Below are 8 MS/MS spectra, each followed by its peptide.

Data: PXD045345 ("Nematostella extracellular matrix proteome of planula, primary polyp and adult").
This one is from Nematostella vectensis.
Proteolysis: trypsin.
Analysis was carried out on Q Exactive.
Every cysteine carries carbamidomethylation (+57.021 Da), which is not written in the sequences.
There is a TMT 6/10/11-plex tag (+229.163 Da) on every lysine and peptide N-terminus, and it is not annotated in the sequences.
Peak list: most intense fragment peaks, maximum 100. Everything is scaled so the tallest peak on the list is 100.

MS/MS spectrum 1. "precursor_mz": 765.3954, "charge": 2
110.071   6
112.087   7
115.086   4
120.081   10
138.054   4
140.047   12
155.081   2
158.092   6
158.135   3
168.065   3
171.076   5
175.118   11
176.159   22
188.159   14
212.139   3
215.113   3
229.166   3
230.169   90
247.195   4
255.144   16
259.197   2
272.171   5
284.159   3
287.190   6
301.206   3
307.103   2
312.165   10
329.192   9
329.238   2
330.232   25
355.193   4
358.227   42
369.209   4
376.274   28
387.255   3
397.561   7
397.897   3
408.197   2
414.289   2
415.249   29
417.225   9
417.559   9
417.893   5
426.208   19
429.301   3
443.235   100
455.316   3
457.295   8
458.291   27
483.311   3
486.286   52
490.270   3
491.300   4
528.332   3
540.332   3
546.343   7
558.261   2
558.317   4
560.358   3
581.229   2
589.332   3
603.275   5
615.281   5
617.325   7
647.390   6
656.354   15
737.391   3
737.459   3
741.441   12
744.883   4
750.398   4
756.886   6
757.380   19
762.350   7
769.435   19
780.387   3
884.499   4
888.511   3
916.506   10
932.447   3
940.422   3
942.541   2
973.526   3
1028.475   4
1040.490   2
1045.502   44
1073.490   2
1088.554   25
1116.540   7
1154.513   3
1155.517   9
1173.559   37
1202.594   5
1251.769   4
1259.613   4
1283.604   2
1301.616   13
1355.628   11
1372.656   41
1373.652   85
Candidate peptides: {"GAVCYCVDK": "probable"}
PTMs: only the fixed ones | Explained intensity: 21% | Backbone bonds with an ion: 8 of 8 | Observed mass: 1528.776 Da
Identified fragments: cleaved tag (230.169); a1 (259.197); b1 (287.190); a2 (330.232); b2 (358.227); y1 (376.274); a3 (429.301); b3 (457.295); y2 (491.300); a4 (589.332); b4 (617.325); y4 (750.398); parent-NH3++ (756.886); b5 (780.387); b6 (940.422); y6 (1073.490); b8 (1154.513)

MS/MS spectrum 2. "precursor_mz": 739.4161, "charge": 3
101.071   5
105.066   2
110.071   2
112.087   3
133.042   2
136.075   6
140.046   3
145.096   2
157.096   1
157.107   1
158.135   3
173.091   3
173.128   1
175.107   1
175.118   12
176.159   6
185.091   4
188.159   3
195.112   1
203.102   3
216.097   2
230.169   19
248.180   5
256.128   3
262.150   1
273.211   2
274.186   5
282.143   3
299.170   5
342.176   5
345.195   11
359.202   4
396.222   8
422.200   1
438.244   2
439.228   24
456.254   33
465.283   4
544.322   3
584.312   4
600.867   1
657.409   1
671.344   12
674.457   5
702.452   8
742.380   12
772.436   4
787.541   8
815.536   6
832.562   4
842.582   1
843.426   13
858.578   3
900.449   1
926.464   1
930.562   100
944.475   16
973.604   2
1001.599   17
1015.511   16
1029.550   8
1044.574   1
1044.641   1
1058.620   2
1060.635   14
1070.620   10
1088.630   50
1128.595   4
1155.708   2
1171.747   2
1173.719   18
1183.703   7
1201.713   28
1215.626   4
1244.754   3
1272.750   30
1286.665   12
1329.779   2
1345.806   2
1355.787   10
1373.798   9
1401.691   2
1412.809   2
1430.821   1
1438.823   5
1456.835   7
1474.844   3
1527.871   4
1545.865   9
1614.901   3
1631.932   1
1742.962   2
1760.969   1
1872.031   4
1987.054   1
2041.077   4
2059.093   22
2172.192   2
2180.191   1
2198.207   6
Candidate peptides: {"DKIDASLATTASQPPSR": "confident"}
PTMs: only the fixed ones | Explained intensity: 80% | Backbone bonds with an ion: 16 of 16 | Observed mass: 2215.226 Da
Identified fragments: imm(Q) (101.071); imm(R-NH3) (112.087); int. AT-CO (145.096); int. PS-CO (157.096); y1-H2O (157.107); int. AT (173.091); int. TT-CO (175.107); y1 (175.118); int. PS (185.091); int. PP (195.112); int. TT (203.102); int. SQ (216.097); cleaved tag (230.169); y2 (262.150); int. PPS (282.143); y3-NH3 (342.176); b1 (345.195); y3 (359.202); y4-H2O (438.244); y4-NH3 (439.228); y4 (456.254); y5 (584.312); int. KIDA (657.409); y6 (671.344); a2 (674.457); b2 (702.452); y7 (742.380); a3 (787.541); b3 (815.536); y8 (843.426); y9-H2O (926.464); b4 (930.562); y9 (944.475); a5 (973.604); b5 (1001.599); y10 (1015.511); a6 (1060.635); b6-H2O (1070.620); b6 (1088.630); y11 (1128.595); a7 (1173.719); b7-H2O (1183.703); b7 (1201.713); y12 (1215.626); a8 (1244.754); b8 (1272.750); y13 (1286.665); a9 (1345.806); b9-H2O (1355.787); b9 (1373.798); y14 (1401.691); b10-H2O (1456.835); b10 (1474.844); b11-H2O (1527.871); b12-H2O (1614.901); b13-H2O (1742.962); b13 (1760.969); y16 (1872.031)

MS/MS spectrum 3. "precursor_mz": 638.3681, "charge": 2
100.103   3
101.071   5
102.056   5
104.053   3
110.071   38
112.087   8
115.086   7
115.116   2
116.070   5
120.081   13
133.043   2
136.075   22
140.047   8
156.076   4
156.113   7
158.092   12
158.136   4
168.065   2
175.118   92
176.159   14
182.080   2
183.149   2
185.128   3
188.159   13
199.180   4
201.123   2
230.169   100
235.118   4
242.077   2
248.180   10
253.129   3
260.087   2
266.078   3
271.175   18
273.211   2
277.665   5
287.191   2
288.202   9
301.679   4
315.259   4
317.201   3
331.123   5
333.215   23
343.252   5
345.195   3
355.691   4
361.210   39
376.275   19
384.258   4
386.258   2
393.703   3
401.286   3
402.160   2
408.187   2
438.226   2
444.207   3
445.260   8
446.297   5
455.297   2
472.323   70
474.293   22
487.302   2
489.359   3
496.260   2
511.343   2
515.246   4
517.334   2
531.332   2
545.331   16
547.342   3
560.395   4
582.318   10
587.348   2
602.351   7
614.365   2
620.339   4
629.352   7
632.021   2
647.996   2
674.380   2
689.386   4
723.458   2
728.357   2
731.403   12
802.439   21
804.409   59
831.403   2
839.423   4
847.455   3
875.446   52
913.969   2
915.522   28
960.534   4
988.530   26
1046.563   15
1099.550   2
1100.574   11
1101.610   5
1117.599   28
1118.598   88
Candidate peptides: {"MLAGSDAIIR": "confident"}
PTMs: only the fixed ones | Explained intensity: 59% | Backbone bonds with an ion: 9 of 9 | Observed mass: 1274.722 Da
Identified fragments: imm(M) (104.053); imm(R-NH3) (112.087); y1-NH3 (158.092); y1 (175.118); int. LA (185.128); cleaved tag (230.169); int. GSD-H2O (242.077); int. GSD (260.087); y2-NH3 (271.175); y2 (288.202); int. AGSD (331.123); a1 (333.215); b1 (361.210); y3-NH3 (384.258); y3 (401.286); a2 (446.297); y4-NH3 (455.297); y4 (472.323); b2 (474.293); a3 (517.334); b3 (545.331); y5 (587.348); b4 (602.351); y6 (674.380); b5 (689.386); y7 (731.403); y8 (802.439); b6 (804.409); a7 (847.455); b7 (875.446); y9 (915.522); a8 (960.534); b8 (988.530); b9 (1101.610)

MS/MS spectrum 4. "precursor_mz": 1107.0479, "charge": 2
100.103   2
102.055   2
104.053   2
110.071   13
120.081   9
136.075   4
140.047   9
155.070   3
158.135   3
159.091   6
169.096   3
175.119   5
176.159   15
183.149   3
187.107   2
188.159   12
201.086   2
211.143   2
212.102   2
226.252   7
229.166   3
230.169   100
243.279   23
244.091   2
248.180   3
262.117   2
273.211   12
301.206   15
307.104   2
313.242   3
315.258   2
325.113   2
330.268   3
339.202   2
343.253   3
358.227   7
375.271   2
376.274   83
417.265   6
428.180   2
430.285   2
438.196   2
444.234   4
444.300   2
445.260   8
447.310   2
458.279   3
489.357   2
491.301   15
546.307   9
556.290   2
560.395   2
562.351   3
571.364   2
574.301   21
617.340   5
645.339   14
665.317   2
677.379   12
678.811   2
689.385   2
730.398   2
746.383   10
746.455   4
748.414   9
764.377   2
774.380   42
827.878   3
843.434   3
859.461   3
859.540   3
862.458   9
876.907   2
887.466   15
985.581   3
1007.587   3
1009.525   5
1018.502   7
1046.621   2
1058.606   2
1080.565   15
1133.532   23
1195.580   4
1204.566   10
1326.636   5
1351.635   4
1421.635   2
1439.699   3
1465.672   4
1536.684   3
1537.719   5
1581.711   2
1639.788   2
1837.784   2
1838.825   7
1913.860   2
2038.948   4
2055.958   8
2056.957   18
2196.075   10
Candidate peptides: {"AGSEAEIMDAFNAWDK": "confident"}
PTMs: only the fixed ones | Explained intensity: 66% | Backbone bonds with an ion: 15 of 15 | Observed mass: 2212.081 Da
Identified fragments: imm(E) (102.055); imm(M) (104.053); imm(F) (120.081); imm(W) (159.091); int. EA (201.086); cleaved tag (230.169); int. FN (262.117); a1 (273.211); b1 (301.206); b2 (358.227); y1 (376.274); a3 (417.265); b3 (445.260); y2 (491.301); a4 (546.307); b4-H2O (556.290); b4 (574.301); a5 (617.340); b5 (645.339); y3 (677.379); a6 (746.383); y4 (748.414); b6 (774.380); y5 (862.458); b7 (887.466); y6 (1009.525); b8 (1018.502); y7 (1080.565); b9 (1133.532); y8 (1195.580); b10 (1204.566); y9 (1326.636); b11 (1351.635); b12 (1465.672); y12 (1639.788); y14-NH3 (1838.825)

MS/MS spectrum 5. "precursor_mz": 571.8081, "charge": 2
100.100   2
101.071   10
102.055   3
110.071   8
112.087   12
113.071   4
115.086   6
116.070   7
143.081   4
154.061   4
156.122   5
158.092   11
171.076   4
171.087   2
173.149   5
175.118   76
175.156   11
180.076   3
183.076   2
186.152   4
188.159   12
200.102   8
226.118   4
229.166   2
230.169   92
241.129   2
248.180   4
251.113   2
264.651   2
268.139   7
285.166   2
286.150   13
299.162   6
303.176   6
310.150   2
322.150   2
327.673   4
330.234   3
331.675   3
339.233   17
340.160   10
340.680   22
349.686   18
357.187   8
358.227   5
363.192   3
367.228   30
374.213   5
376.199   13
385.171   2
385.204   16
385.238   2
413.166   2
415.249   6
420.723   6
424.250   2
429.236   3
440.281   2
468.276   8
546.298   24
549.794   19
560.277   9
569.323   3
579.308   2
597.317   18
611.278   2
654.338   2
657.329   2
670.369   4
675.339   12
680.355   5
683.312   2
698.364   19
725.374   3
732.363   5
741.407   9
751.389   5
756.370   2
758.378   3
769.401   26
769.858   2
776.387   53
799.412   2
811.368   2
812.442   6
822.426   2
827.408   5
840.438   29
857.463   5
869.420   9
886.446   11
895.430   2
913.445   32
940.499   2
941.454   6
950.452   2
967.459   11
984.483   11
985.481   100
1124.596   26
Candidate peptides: {"HTETAAQR": "confident"}
PTMs: only the fixed ones | Explained intensity: 60% | Backbone bonds with an ion: 7 of 7 | Observed mass: 1141.602 Da
Identified fragments: imm(Q) (101.071); imm(E) (102.055); imm(H) (110.071); imm(R-NH3) (112.087); int. AA-CO (115.086); int. AA (143.081); y1-NH3 (158.092); y1 (175.118); int. AQ (200.102); cleaved tag (230.169); y2-H2O (285.166); y2-NH3 (286.150); y2 (303.176); a1 (339.233); b4-H2O++ (340.680); b4++ (349.686); y3-NH3 (357.187); b1 (367.228); y3 (374.213); b5-H2O++ (376.199); b5++ (385.204); b6++ (420.723); a2 (440.281); b2 (468.276); y5 (546.298); a3 (569.323); b3-H2O (579.308); b3 (597.317); y6-H2O (657.329); a4 (670.369); y6 (675.339); b4-H2O (680.355); b4 (698.364); a5 (741.407); b5-H2O (751.389); y7-H2O (758.378); b5 (769.401); y7 (776.387); a6 (812.442); b6-H2O (822.426); b6 (840.438)

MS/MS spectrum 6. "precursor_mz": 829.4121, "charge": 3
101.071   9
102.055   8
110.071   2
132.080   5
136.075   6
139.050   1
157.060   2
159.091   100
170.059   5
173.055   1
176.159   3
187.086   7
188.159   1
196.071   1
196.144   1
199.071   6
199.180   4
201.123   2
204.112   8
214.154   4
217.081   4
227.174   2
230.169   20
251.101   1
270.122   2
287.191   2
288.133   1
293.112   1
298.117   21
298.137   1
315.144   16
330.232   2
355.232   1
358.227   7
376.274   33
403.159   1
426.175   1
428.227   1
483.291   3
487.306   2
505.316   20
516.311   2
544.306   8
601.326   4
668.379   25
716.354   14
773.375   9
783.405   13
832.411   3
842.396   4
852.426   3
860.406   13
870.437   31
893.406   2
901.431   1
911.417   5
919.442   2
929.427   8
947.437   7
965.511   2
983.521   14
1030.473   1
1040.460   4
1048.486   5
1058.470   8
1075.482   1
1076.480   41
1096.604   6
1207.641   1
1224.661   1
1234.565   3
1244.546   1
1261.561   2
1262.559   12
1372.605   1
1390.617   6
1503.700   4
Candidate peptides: {"GAWGDGSSEWQLLSDYEK": "confident"}
PTMs: only the fixed ones | Explained intensity: 85% | Backbone bonds with an ion: 17 of 17 | Observed mass: 2485.214 Da
Identified fragments: imm(Q) (101.071); imm(E) (102.055); imm(Y) (136.075); imm(W) (159.091); int. GD (173.055); int. SE-H2O (199.071); int. LL-CO (199.180); int. LS (201.123); int. SE (217.081); int. LL (227.174); cleaved tag (230.169); b1 (287.191); int. YE (293.112); int. WQ (315.144); a2 (330.232); int. QLL (355.232); b2 (358.227); y1 (376.274); int. SEW (403.159); int. WQL (428.227); y2-H2O (487.306); y2 (505.316); a3 (516.311); b3 (544.306); b4 (601.326); y3 (668.379); b5 (716.354); b6 (773.375); y4 (783.405); a7 (832.411); b7-H2O (842.396); y5-H2O (852.426); b7 (860.406); y5 (870.437); a8 (919.442); b8-H2O (929.427); b8 (947.437); y6-H2O (965.511); y6 (983.521); a9 (1048.486); b9-H2O (1058.470); b9 (1076.480); y7 (1096.604); y8-NH3 (1207.641); y8 (1224.661); a10 (1234.565); b10-H2O (1244.546); b10 (1262.559); b11-H2O (1372.605); b11 (1390.617); b12 (1503.700)

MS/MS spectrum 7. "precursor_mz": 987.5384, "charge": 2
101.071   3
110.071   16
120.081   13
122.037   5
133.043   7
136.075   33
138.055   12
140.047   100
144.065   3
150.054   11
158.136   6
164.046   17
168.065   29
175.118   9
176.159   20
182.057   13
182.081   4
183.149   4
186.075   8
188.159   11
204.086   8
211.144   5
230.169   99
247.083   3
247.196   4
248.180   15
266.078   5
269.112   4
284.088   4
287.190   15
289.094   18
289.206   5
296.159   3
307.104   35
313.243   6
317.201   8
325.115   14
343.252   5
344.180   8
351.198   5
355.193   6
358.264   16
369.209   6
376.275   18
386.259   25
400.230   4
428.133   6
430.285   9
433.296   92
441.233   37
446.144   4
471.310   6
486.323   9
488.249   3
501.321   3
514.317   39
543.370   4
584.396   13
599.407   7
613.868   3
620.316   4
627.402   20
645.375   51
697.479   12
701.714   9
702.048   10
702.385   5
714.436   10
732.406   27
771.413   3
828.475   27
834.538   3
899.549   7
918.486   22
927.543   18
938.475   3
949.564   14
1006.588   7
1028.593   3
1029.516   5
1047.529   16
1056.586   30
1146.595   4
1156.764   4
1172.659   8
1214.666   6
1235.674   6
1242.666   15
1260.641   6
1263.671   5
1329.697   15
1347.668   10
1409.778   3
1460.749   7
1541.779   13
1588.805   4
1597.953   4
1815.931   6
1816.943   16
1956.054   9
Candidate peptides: {"GVQLSNVEWSPDGK": "confident"}
PTMs: only the fixed ones | Explained intensity: 47% | Backbone bonds with an ion: 12 of 13 | Observed mass: 1973.062 Da
Identified fragments: imm(Q) (101.071); cleaved tag (230.169); b1 (287.190); a2 (358.264); y1 (376.275); b2 (386.259); y2 (433.296); a3 (486.323); b3 (514.317); a4 (599.407); b4 (627.402); y4 (645.375); b5 (714.436); y5 (732.406); b6 (828.475); a7 (899.549); y6 (918.486); b7 (927.543); a8 (1028.593); y7-H2O (1029.516); y7 (1047.529); b8 (1056.586); y8 (1146.595); a9 (1214.666); b9 (1242.666); y9 (1260.641); b10 (1329.697); y10 (1347.668); y11 (1460.749); b12 (1541.779); y12 (1588.805)

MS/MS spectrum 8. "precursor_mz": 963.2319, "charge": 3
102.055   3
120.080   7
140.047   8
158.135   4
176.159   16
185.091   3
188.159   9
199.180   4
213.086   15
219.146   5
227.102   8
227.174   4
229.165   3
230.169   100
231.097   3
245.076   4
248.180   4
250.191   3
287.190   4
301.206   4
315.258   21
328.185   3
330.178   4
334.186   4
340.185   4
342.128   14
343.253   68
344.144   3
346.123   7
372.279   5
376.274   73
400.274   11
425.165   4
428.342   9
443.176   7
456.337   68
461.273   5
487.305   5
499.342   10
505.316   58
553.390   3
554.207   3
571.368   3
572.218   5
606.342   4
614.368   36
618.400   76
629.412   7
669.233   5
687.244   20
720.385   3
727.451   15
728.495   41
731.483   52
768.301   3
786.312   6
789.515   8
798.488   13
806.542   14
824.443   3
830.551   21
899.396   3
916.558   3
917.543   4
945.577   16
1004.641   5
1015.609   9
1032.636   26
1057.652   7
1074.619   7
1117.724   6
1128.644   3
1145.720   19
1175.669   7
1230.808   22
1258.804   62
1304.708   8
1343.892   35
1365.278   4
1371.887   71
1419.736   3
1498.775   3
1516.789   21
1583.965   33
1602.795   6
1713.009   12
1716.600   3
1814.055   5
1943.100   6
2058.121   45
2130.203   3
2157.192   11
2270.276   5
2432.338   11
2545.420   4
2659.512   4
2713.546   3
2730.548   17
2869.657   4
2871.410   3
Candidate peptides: {"LLPPRPEIIIPDETEDVILEK": "confident"}
PTMs: only the fixed ones | Explained intensity: 78% | Backbone bonds with an ion: 18 of 20 | Observed mass: 2886.674 Da
Identified fragments: imm(E) (102.055); int. PD-CO (185.091); int. II-CO (199.180); int. PD (213.086); int. PE (227.102); int. II (227.174); cleaved tag (230.169); int. ET (231.097); int. DE (245.076); a1 (315.258); int. DVI (328.185); int. PEI (340.185); int. PDE (342.128); b1 (343.253); int. EDV (344.144); int. DET (346.123); y1 (376.274); a2 (428.342); int. PDET (443.176); b2 (456.337); y2-H2O (487.305); y2 (505.316); b3 (553.390); int. PDETE (572.218); y3 (618.400); int. PDETED (687.244); y4 (731.483); b5-NH3 (789.515); b5 (806.542); y5 (830.551); y6 (945.577); a7 (1004.641); b7-NH3 (1015.609); b7 (1032.636); y7 (1074.619); a8 (1117.724); b8 (1145.720); y8 (1175.669); a9 (1230.808); b9 (1258.804); y9 (1304.708); a10 (1343.892); b10 (1371.887); y10 (1419.736); y11-H2O (1498.775); y11 (1516.789); b12 (1583.965); b13 (1713.009); b14 (1814.055); b15 (1943.100); b16 (2058.121); b17 (2157.192); b18 (2270.276); y19 (2432.338); y20 (2545.420)